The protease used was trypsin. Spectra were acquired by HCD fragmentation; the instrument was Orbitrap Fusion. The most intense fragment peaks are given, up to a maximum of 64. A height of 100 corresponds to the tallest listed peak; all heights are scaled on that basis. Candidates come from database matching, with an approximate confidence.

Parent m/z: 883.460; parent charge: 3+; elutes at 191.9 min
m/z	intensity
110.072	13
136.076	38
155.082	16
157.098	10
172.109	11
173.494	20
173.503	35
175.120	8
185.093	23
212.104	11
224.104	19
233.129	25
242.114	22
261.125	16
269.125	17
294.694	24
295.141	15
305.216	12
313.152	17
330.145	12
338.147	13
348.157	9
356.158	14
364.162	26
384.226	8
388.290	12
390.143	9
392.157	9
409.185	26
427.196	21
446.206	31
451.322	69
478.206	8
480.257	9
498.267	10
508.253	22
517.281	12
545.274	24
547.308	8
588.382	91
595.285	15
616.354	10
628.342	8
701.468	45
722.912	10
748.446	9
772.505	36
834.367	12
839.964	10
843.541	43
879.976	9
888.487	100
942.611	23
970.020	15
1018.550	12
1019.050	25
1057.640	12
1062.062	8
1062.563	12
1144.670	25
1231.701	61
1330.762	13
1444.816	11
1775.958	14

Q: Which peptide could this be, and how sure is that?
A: GGPGSAVSPYPSFNVSSDVAALHK(tmtpro)
Certainty: 99%
Also possible: none

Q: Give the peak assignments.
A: y14++ (888.487), y2 (588.382), y1 (451.322), y9 (1231.701), y3 (701.468), y5 (843.541), Imm-Y (136.076), y4 (772.505), PSFN internal (446.206), b6-H2O (409.185), PY-CO internal (233.129), y16++ isotope (1019.050), y8 (1144.670), PSFNV internal (545.274), y2++ (294.694), SP internal (185.093), y6 (942.611), b7-H2O (508.253), PGS internal (242.114), b6 (427.196), PGS-H2O internal (224.104), PGSA internal (313.152), b4 (269.125), PY internal (261.125), GP internal (155.082), b8-H2O (595.285), y15++ (970.020), b5 (356.158), y14 (1775.958), Imm-H (110.072), y10 (1330.762), b5-H2O (338.147), cleaved tag (305.216), SPY-H2O internal (330.145), y16++ (1018.550), y17++ isotope (1062.563), y7 (1057.640), y11 (1444.816), b3 (212.104), y11++ (722.912), SP-CO internal (157.098), y9++ (616.354), y13++ (839.964), SPY internal (348.157), y14-NH3++ (879.976), y17++ (1062.062)